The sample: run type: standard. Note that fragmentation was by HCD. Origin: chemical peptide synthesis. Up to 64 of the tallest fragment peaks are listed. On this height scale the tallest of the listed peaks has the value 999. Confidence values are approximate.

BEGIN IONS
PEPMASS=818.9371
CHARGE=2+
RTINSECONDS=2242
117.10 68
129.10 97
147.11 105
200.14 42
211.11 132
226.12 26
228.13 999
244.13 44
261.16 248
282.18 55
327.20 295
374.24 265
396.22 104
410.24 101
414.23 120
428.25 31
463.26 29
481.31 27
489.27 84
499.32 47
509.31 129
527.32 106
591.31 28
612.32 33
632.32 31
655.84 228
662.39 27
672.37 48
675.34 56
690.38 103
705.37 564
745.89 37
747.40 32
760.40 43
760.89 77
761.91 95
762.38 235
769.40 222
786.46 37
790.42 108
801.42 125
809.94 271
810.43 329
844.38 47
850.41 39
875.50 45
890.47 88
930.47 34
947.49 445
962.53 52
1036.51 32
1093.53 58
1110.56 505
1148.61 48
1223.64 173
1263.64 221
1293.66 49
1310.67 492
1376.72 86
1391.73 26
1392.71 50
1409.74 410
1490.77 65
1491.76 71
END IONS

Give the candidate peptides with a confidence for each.
VQVSLYGKSWDLNK [99%]

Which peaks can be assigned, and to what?
y1-H2O+ at 129.10, y1+ at 147.11, a2+ at 200.14, b2-NH3+ at 211.11, b2+ at 228.13, y2-NH3+ at 244.13, y2+ at 261.16, b3+ at 327.20, y3+ at 374.24, b4-H2O+ at 396.22, b4+ at 414.23, internal QVSL at 428.25, internal VSLY at 463.26, y4+ at 489.27, a5+ at 499.32, b5-H2O+ at 509.31, b5+ at 527.32, y10++ at 612.32, b11++ at 632.32, y11++ at 655.84, a6+ at 662.39, b6-H2O+ at 672.37, y5+ at 675.34, b6+ at 690.38, y12++ at 705.37, b13++ at 745.89, b7+ at 747.40, y13-H2O++ at 760.40, y13-NH3++ at 760.89, y6+ at 762.38, y13++ at 769.40, precursor-H2O++ at 809.94, precursor-NH3++ at 810.43, b8+ at 875.50, y7+ at 890.47, y8-NH3+ at 930.47, y8+ at 947.49, b9+ at 962.53, y9-NH3+ at 1093.53, y9+ at 1110.56, b10+ at 1148.61, y10+ at 1223.64, b11+ at 1263.64, y11+ at 1310.67, b12+ at 1376.72, y12-H2O+ at 1391.73, y12-NH3+ at 1392.71, y12+ at 1409.74, b13+ at 1490.77, b13+ M+1 at 1491.76